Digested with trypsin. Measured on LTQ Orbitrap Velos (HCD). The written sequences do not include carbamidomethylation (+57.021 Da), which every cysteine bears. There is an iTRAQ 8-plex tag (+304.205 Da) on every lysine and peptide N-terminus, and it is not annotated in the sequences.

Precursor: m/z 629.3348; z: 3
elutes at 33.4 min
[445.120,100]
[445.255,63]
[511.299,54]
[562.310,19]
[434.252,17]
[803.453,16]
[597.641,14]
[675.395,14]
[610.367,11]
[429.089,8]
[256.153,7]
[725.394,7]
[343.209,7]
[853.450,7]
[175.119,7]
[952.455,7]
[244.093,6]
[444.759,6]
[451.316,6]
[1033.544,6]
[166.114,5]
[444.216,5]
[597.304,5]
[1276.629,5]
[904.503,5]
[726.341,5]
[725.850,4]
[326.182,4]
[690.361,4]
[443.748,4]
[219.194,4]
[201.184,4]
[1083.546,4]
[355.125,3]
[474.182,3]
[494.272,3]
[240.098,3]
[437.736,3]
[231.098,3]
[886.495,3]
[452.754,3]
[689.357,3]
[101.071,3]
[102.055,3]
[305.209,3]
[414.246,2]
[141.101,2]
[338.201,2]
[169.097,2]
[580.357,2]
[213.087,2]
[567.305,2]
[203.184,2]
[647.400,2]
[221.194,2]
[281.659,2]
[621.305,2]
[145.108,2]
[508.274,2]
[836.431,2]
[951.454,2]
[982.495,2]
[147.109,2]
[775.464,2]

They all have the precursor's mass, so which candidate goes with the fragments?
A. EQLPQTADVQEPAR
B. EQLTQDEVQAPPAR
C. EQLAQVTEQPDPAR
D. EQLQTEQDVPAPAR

(D)
Ion types: b and y; matched: 5 for A, 9 for B, 5 for C and 17 for D.

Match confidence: 99%
Peak identities: y1 175.119 | y3 343.209 | y4 414.246 | y5 511.299 | y5++ 256.153 | y6 610.367 | y7 725.394 | y8 853.450 | y9 982.495 | y10 1083.546 | b1 434.252 | b2 562.310 | b3 675.395 | b4 803.453 | b5 904.503 | b6 1033.544 | b8 1276.629 | y3-NH3 326.182 | y5-NH3 494.272 | y8-NH3 836.431 | y11-H2O++ 597.304 | b5-H2O 886.495 | a3 647.400 | a4 775.464 | int(PA-CO) 141.101 | int(PA) 169.097 | int(TE-H2O) 213.087 | int(TE) 231.098 | int(QD) 244.093 | int(TEQD) 474.182 | immonium Q 101.071 | immonium E 102.055 | tag ion 305.209